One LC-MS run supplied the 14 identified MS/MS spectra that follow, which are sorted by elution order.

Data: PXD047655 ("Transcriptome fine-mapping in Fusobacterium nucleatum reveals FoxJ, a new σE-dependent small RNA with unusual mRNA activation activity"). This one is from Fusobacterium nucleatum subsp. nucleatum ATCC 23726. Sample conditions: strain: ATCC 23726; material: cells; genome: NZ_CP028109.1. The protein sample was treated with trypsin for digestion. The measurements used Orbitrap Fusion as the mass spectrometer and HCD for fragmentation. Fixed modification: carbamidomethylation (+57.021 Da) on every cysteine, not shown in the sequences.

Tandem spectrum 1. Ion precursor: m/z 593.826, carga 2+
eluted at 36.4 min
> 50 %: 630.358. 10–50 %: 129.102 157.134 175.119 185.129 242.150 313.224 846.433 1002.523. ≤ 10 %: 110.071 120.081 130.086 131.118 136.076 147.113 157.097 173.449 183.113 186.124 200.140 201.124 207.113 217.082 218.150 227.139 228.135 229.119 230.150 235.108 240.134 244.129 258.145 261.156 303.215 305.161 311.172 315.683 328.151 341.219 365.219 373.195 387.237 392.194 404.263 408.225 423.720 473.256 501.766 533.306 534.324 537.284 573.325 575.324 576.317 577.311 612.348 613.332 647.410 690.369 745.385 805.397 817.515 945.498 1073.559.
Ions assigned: 175.119 = y1 | 303.215 = y2 | 404.263 = y3 | 533.306 = y4 | 630.358 = y5 | 315.683 = y5 2+ | 745.385 = y6 | 373.195 = y6 2+ | 846.433 = y7 | 423.720 = y7 2+ | 945.498 = y8 | 473.256 = y8 2+ | 1002.523 = y9 | 501.766 = y9 2+ | 1073.559 = y10 | 537.284 = y10 2+ | 185.129 = b2 | 242.150 = b3 | 341.219 = b4 | 387.237 = y3-NH3 | 612.348 = y5-H2O | 613.332 = y5-NH3 | 157.134 = a2 | 313.224 = a4 | 129.102 = internal GV-CO | 157.097 = internal GV | 183.113 = internal VT-H2O | 201.124 = internal VT | 217.082 = internal TD | 228.135 = internal AGV | 230.150 = internal TK | 240.134 = internal GVT-H2O | 258.145 = internal GVT | 328.151 = internal PET
First choice: LAGVTDPETKR [confident]
Backbone bonds with an ion: 10 of 10
Protein: GMP synthase [glutamine-hydrolyzing] (guaA, Q8RDR4)
Residues the ladder does not order: none

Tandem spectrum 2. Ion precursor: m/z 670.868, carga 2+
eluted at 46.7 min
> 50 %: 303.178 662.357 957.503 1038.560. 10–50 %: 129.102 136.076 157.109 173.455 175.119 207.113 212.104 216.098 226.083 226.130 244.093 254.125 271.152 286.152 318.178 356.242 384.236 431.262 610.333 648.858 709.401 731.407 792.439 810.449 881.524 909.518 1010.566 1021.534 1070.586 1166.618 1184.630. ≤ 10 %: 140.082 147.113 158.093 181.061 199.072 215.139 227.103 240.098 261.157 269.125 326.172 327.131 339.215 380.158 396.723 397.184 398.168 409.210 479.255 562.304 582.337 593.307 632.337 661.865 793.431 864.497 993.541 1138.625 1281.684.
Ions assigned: 175.119 = y1 | 303.178 = y2 | 632.337 = y5 | 731.407 = y6 | 957.503 = y8 | 479.255 = y8 2+ | 1070.586 = y9 | 1184.630 = y10 | 271.152 = b2 | 384.236 = b3 | 610.333 = b5 | 709.401 = b6 | 810.449 = b7 | 909.518 = b8 | 1038.560 = b9 | 1166.618 = b10 | 157.109 = y1-H2O | 158.093 = y1-NH3 | 286.152 = y2-NH3 | 254.125 = b2-NH3 | 593.307 = b5-NH3 | 792.439 = b7-H2O | 396.723 = b7-H2O 2+ | 1021.534 = b9-NH3 | 356.242 = a3 | 582.337 = a5 | 881.524 = a8 | 1010.566 = a9 | 1138.625 = a10 | 661.865 = parent-H2O 2+ | 662.357 = parent-NH3 2+ | 227.103 = internal PE | 326.172 = internal PEV
First choice: RNIPEVTVEQR [confident]
Backbone bonds with an ion: 9 of 10
Protein: Beta-eliminating lyase (tnaA, D5RF17)
Residues the ladder does not order: P4-E5

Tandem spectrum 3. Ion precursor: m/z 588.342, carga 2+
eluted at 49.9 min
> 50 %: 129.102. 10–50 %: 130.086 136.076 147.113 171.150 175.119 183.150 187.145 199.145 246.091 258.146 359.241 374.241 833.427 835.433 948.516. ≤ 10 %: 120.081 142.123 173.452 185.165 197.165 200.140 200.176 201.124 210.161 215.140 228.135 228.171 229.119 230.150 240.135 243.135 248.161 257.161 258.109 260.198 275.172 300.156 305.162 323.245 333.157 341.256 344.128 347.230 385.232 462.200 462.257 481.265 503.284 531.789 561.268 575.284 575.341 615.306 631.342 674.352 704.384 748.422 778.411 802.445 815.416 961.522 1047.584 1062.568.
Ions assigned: 147.113 = y1 | 275.172 = y2 | 374.241 = y3 | 503.284 = y4 | 631.342 = y6 | 778.411 = y7 | 835.433 = y8 | 948.516 = y9 | 1047.584 = y10 | 228.171 = b2 | 341.256 = b3 | 802.445 = b8 | 129.102 = y1-H2O | 130.086 = y1-NH3 | 257.161 = y2-H2O | 258.146 = y2-NH3 | 210.161 = b2-H2O | 323.245 = b3-H2O | 200.176 = a2 | 258.109 = internal GAE | 300.156 = internal AEV | 333.157 = internal GFGA | 120.081 = immonium F
First choice: KVIGFGAEVQK [confident]
Backbone bonds with an ion: 9 of 10
Protein: ATP-dependent Clp protease ATP-binding subunit ClpX (clpX, Q8RHJ9)
Residues the ladder does not order: G6-A7

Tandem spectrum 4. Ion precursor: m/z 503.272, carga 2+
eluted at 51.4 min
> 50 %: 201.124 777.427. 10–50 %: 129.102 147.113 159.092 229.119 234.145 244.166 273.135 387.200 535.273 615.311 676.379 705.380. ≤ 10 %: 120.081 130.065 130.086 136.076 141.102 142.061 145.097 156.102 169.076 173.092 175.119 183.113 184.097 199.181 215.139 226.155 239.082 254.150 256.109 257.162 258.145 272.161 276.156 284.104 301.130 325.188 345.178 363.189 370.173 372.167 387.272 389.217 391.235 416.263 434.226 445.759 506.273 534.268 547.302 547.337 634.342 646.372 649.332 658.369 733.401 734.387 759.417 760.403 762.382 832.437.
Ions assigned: 147.113 = y1 | 244.166 = y2 | 391.235 = y3 | 547.337 = y4 | 676.379 = y5 | 777.427 = y6 | 389.217 = y6 2+ | 445.759 = y7 2+ | 229.119 = b2 | 615.311 = b5 | 762.382 = b6 | 129.102 = y1-H2O | 130.086 = y1-NH3 | 226.155 = y2-H2O | 658.369 = y5-H2O | 759.417 = y6-H2O | 760.403 = y6-NH3 | 201.124 = a2 | 734.387 = a6 | 215.139 = internal LT | 387.200 = internal TER | 534.268 = internal TERF | 120.081 = immonium F
First choice: DLTERFPK [confident]
Backbone bonds with an ion: 7 of 7
Protein: Galactose/methyl galactoside import ATP-binding protein MglA (mglA, Q8REE1)
Residues the ladder does not order: none
Apparently also in the isolation window: NWAVTAESK (2+, m/z 503.25): 234.145 = y2 | 301.130 = b2 | 363.189 = y3 | 372.167 = b3 | 434.226 = y4 | 535.273 = y5 | 634.342 = y6 | 705.380 = y7

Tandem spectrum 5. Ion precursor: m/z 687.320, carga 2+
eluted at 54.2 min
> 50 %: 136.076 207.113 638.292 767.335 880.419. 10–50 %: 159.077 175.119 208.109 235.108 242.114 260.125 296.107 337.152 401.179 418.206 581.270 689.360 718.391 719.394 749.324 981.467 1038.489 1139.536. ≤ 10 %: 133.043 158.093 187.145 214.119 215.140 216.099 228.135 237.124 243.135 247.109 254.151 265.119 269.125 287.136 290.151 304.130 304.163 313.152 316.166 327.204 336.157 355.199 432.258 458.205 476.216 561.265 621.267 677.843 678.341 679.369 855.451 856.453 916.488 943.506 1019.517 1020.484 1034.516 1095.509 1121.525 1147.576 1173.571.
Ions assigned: 175.119 = y1 | 304.163 = y2 | 418.206 = y3 | 581.270 = y4 | 638.292 = y5 | 767.335 = y6 | 880.419 = y7 | 981.467 = y8 | 1038.489 = y9 | 1139.536 = y10 | 235.108 = b2 | 336.157 = b3 | 158.093 = y1-NH3 | 287.136 = y2-NH3 | 401.179 = y3-NH3 | 621.267 = y5-NH3 | 749.324 = y6-H2O | 1020.484 = y9-H2O | 1121.525 = y10-H2O | 561.265 = y10-H2O 2+ | 476.216 = b5-H2O | 207.113 = a2 | 159.077 = internal TG | 187.145 = internal TL-CO | 215.140 = internal TL | 237.124 = internal YT-CO | 242.114 = internal TGT-H2O | 243.135 = internal LE | 247.109 = internal YT-H2O | 260.125 = internal TGT | 265.119 = internal YT | 136.076 = immonium Y
First choice: AYTGTLEGYNER [confident]
Backbone bonds with an ion: 10 of 11
Protein: MORN repeat protein (HMPREF0397_1519, D5RE84)
Residues the ladder does not order: A1-Y2

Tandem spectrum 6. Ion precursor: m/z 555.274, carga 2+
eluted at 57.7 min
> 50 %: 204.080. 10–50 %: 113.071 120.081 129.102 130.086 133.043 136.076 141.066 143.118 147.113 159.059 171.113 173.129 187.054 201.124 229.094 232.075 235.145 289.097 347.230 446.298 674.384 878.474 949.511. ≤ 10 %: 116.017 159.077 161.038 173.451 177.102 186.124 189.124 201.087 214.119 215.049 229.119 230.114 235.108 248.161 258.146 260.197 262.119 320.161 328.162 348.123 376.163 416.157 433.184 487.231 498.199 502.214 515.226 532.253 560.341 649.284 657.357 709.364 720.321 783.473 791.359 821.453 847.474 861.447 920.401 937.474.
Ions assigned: 147.113 = y1 | 260.197 = y2 | 347.230 = y3 | 446.298 = y4 | 560.341 = y5 | 674.384 = y6 | 821.453 = y7 | 878.474 = y8 | 949.511 = y9 | 232.075 = b2 | 289.097 = b3 | 129.102 = y1-H2O | 130.086 = y1-NH3 | 657.357 = y6-NH3 | 861.447 = y8-NH3 | 133.043 = a1 | 204.080 = a2 | 173.129 = internal SL-CO | 186.124 = internal NV-CO | 201.124 = internal SL | 214.119 = internal NV | 229.094 = internal NN | 262.119 = internal FN | 328.162 = internal NNV | 376.163 = internal FNN | 433.184 = internal GFNN | 120.081 = immonium F
First choice: CAGFNNVSLK [confident]
Backbone bonds with an ion: 9 of 9
Residues the ladder does not order: none

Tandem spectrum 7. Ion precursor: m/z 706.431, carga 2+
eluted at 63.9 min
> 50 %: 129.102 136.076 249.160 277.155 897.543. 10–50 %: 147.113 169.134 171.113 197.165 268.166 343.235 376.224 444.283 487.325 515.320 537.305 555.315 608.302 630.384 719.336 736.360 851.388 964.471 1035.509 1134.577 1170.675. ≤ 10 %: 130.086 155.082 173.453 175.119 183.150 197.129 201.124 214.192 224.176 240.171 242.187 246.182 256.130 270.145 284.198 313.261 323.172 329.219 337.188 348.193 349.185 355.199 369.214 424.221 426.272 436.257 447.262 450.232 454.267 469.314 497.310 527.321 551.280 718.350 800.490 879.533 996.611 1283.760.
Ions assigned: 147.113 = y1 | 246.182 = y2 | 343.235 = y3 | 444.283 = y4 | 630.384 = y6 | 800.490 = y8 | 897.543 = y9 | 996.611 = y10 | 1170.675 = y12 | 1283.760 = y13 | 242.187 = b2 | 329.219 = b3 | 515.320 = b5 | 129.102 = y1-H2O | 130.086 = y1-NH3 | 426.272 = y4-H2O | 879.533 = y9-H2O | 224.176 = b2-H2O | 497.310 = b5-H2O | 214.192 = a2 | 487.325 = a5 | 268.166 = internal PGI | 355.199 = internal PGIS | 454.267 = internal PGISV | 555.315 = internal PGISVT
First choice: KISSVPGISVTPVK [confident]
Backbone bonds with an ion: 11 of 13
Protein: OmpA family protein (HMPREF0397_0908, D5RCH3)
Residues the ladder does not order: G7-I8, S9-V10
Apparently also in the isolation window: YIVALDQGTTSSR (2+, m/z 705.87): 175.119 = y1 | 277.155 = b2 | 349.185 = y3 | 376.224 = b3 | 447.262 = b4 | 450.232 = y4 | 551.280 = y5 | 608.302 = y6 | 736.360 = y7 | 851.388 = y8 | 964.471 = y9 | 1035.509 = y10 | 1134.577 = y11

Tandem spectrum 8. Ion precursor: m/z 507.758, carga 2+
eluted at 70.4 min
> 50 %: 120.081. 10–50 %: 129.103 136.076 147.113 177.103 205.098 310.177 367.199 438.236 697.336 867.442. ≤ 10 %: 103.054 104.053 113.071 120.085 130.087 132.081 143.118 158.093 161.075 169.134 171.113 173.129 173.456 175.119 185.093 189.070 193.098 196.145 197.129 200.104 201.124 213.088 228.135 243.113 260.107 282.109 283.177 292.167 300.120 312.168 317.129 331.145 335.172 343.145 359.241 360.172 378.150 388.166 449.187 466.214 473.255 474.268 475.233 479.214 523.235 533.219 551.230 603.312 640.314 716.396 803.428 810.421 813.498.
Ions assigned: 147.113 = y1 | 310.177 = y2 | 367.199 = y3 | 438.236 = y4 | 640.314 = y6 | 697.336 = y7 | 810.421 = y8 | 867.442 = y9 | 205.098 = b2 | 129.103 = y1-H2O | 130.087 = y1-NH3 | 292.167 = y2-H2O | 177.103 = a2 | 143.118 = internal GI-CO | 161.075 = internal GM-CO | 171.113 = internal GI | 189.070 = internal GM | 200.104 = internal AAG | 228.135 = internal GIG | 260.107 = internal GMA | 331.145 = internal GMAA | 104.053 = immonium M | 120.081 = immonium F | 136.076 = immonium Y
First choice: FGIGMAAGYK [confident]
Backbone bonds with an ion: 8 of 9
Protein: Fusobacterium outer membrane protein family (HMPREF0397_1154, D5RD69)
Residues the ladder does not order: M5-A6

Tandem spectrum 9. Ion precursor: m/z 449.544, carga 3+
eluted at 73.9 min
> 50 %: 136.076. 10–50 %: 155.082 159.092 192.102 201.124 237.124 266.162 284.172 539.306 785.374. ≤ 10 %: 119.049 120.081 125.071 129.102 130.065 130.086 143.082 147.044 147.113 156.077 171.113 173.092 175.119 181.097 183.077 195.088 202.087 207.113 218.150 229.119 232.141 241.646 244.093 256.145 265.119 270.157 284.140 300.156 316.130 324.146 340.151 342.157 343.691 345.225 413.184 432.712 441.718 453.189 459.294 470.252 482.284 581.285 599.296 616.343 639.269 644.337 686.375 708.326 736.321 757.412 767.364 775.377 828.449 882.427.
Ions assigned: 147.113 = y1 | 284.172 = y2 | 470.252 = y3 | 599.296 = y4 | 785.374 = y5 | 882.427 = y6 | 441.718 = y6 2+ | 129.102 = y1-H2O | 130.086 = y1-NH3 | 266.162 = y2-H2O | 581.285 = y4-H2O | 767.364 = y5-H2O | 432.712 = y6-H2O 2+ | 183.077 = b2-H2O | 173.092 = a2 | 237.124 = internal YT-CO | 256.145 = internal PW-CO | 265.119 = internal YT | 284.140 = internal PW | 316.130 = internal WE | 324.146 = internal WH | 413.184 = internal PWE | 453.189 = internal EWH | 639.269 = internal WEWH | 736.321 = internal PWEWH | 136.076 = immonium Y | 159.092 = immonium W
First choice: EAYTPWEWHK [confident]
Backbone bonds with an ion: 6 of 9
Protein: Pseudaminic acid synthase (pseI, D5RFF8)
Residues the ladder does not order: E1-T4
Apparently also in the isolation window: YQDLAAFGHIGR (3+, m/z 449.90): 175.119 = y1 | 232.141 = y2 | 345.225 = y3 | 482.284 = y4 | 539.306 = y5 | 686.375 = y6 | 757.412 = y7 | 828.449 = y8

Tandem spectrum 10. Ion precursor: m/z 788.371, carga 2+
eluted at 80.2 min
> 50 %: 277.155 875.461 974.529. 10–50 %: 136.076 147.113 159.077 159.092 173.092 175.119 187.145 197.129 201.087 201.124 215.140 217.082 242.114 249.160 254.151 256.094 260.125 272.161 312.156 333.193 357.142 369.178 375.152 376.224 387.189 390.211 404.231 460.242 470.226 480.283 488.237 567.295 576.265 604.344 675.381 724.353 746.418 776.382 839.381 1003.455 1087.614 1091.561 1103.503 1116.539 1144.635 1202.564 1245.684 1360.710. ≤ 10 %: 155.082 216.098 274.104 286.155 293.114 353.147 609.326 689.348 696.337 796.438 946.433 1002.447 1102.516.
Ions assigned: 147.113 = y1 | 333.193 = y2 | 404.231 = y3 | 567.295 = y4 | 696.337 = y5 | 946.433 = y7 | 1003.455 = y8 | 1116.539 = y9 | 201.087 = b2 | 173.092 = a2 | 242.114 = internal TGT-H2O | 254.151 = internal GTL-H2O | 260.125 = internal TGT | 272.161 = internal GTL | 136.076 = immonium Y | 159.092 = immonium W
First choice: AETGTLGSYEYAWK [confident]
Backbone bonds with an ion: 9 of 13
Protein: Sodium:neurotransmitter symporter family protein (HMPREF0397_1241, D5RDF6)
Residues the ladder does not order: A1-E2, T3-T5, S8-Y9
Apparently also in the isolation window: ITDTGIVEAATLSQR (2+, m/z 787.92): 175.119 = y1 | 215.140 = b2 | 390.211 = y3 | 488.237 = b5 | 604.344 = y5 | 675.381 = y6 | 746.418 = y7 | 875.461 = y8 | 974.529 = y9 | 1087.614 = y10 | 1144.635 = y11 | 1245.684 = y12 | 1360.710 = y13

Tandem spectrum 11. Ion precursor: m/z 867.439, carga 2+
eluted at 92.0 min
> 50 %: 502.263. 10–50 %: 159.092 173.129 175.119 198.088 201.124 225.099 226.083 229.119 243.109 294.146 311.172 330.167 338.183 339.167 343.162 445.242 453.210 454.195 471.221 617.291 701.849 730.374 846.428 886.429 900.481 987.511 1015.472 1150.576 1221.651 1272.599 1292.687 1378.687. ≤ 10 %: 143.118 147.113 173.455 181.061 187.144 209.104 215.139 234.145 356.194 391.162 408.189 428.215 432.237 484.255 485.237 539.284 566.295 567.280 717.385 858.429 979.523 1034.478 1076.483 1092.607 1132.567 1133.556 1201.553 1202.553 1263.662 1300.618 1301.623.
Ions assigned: 147.113 = y1 | 234.145 = y2 | 445.242 = y4 | 502.263 = y5 | 617.291 = y6 | 730.374 = y7 | 900.481 = y9 | 987.511 = y10 | 1150.576 = y11 | 1263.662 = y12 | 1378.687 = y13 | 243.109 = b2 | 356.194 = b3 | 471.221 = b4 | 428.215 = y4-NH3 | 484.255 = y5-H2O | 485.237 = y5-NH3 | 1132.567 = y11-H2O | 1133.556 = y11-NH3 | 225.099 = b2-H2O | 226.083 = b2-NH3 | 338.183 = b3-H2O | 339.167 = b3-NH3 | 453.210 = b4-H2O | 454.195 = b4-NH3 | 566.295 = b5-H2O | 567.280 = b5-NH3 | 858.429 = parent-H2O 2+ | 229.119 = internal ID | 343.162 = internal NID
First choice: QNIDIYSGLLDGPNSK [confident]
Backbone bonds with an ion: 12 of 15
Protein: Penicillin-binding protein, 1A family (HMPREF0397_2079, D5RFU4)
Residues the ladder does not order: Q1-N2, G8-L9, P13-N14
Apparently also in the isolation window: SIELGRDDEWVWAR (2+, m/z 866.43): 175.119 = y1 | 201.124 = b2 | 330.167 = b3 | 432.237 = y3 | 717.385 = y5 | 846.428 = y6 | 886.429 = b8 | 1015.472 = b9 | 1076.483 = y8 | 1201.553 = b10 | 1300.618 = b11

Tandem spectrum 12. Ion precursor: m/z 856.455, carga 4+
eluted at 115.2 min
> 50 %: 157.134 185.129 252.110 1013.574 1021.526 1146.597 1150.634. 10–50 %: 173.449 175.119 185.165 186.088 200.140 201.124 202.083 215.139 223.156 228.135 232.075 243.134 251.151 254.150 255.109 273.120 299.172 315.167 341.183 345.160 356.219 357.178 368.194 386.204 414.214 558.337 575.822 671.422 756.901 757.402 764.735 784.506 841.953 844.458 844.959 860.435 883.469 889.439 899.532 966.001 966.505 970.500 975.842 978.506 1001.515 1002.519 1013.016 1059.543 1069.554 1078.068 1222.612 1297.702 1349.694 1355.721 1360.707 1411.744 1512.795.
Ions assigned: 175.119 = y1 | 558.337 = y5 | 671.422 = y6 | 784.506 = y7 | 899.532 = y8 | 1013.574 = y9 | 1150.634 = y10 | 575.822 = y10 2+ | 1297.702 = y11 | 1411.744 = y12 | 1512.795 = y13 | 756.901 = y13 2+ | 841.953 = y15 2+ | 1021.526 = y19 2+ | 1078.068 = y20 2+ | 1146.597 = y21 2+ | 764.735 = y21 3+ | 185.129 = b2 | 299.172 = b3 | 386.204 = b4 | 1013.016 = y19-NH3 2+ | 1069.554 = y20-NH3 2+ | 368.194 = b4-H2O | 157.134 = a2 | 186.088 = internal AN | 200.140 = internal LN-CO | 201.124 = internal SL | 202.083 = internal NS | 215.139 = internal IT | 223.156 = internal IH-CO | 228.135 = internal LN | 243.134 = internal LE | 251.151 = internal IH | 252.110 = internal HN | 255.109 = internal ANS-H2O | 273.120 = internal ANS | 315.167 = internal NSL | 357.178 = internal NLE | 414.214 = internal YIH | 757.402 = y13 2+ isotope
First choice: IANSLNLEYIHISNSAGITNFHNDILGNLVR [confident]
Backbone bonds with an ion: 17 of 30
Protein: Alanine racemase (alr, D5RC99)
Residues the ladder does not order: I1-A2, L5-I10, S13-A16, G17-I18, G27-V30
Apparently also in the isolation window: ACLFYGLGADGTVGANK (2+, m/z 857.42): 232.075 = b2 | 345.160 = b3 | 889.439 = y10 | 1002.519 = y11 | 1059.543 = y12 | 1222.612 = y13

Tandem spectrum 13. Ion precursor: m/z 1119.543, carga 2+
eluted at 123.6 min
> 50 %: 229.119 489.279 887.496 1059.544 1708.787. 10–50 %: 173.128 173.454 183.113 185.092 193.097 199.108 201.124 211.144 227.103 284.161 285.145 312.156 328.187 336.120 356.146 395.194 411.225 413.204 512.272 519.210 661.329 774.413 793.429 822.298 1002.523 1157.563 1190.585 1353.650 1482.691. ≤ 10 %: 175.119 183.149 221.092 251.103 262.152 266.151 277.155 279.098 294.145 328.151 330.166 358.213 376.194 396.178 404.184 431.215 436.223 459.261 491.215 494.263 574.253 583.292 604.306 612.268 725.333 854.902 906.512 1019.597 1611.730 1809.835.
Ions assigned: 175.119 = y1 | 262.152 = y2 | 376.194 = y3 | 489.279 = y4 | 604.306 = y5 | 661.329 = y6 | 774.413 = y7 | 887.496 = y8 | 1002.523 = y9 | 1059.544 = y10 | 1190.585 = y11 | 1353.650 = y12 | 1482.691 = y13 | 1611.730 = y14 | 1708.787 = y15 | 854.902 = y15 2+ | 1809.835 = y16 | 229.119 = b2 | 328.187 = b3 | 411.225 = b4-H2O | 512.272 = b5-H2O | 201.124 = a2 | 199.108 = internal TP | 227.103 = internal PE | 312.156 = internal EVT-H2O | 328.151 = internal TPE | 330.166 = internal EVT | 356.146 = internal PEE | 431.215 = internal EVTT | 519.210 = internal PEEY
First choice: VEVTTPEEYMGDIIGDLNSR [fairly confident]
Backbone bonds with an ion: 18 of 19
Protein: Elongation factor G (fusA, Q8R602)
Residues the ladder does not order: V1-E2

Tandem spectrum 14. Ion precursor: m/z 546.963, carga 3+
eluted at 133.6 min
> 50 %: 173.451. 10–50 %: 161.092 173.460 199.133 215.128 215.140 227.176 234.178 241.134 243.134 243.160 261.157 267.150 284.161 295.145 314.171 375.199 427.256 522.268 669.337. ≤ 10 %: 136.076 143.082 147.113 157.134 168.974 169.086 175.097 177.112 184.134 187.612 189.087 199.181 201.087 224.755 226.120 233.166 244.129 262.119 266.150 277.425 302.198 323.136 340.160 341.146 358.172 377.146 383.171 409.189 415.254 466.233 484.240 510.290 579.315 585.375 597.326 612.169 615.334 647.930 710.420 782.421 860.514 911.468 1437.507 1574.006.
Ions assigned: 147.113 = y1 | 261.157 = y2 | 375.199 = y3 | 522.268 = y4 | 669.337 = y5 | 782.421 = y6 | 911.468 = y7 | 189.087 = b2 | 415.254 = b4 | 615.334 = b6 | 244.129 = y2-NH3 | 358.172 = y3-NH3 | 284.161 = b3-H2O | 597.326 = b6-H2O | 161.092 = a2 | 314.171 = internal LEA | 409.189 = internal FFN | 427.256 = internal ILEA
First choice: STILEALEIFFNNK [confident]
Backbone bonds with an ion: 10 of 13
Protein: Uncharacterized protein (HMPREF0397_1329, D5RDP4)
Residues the ladder does not order: S1-T2, E5-A6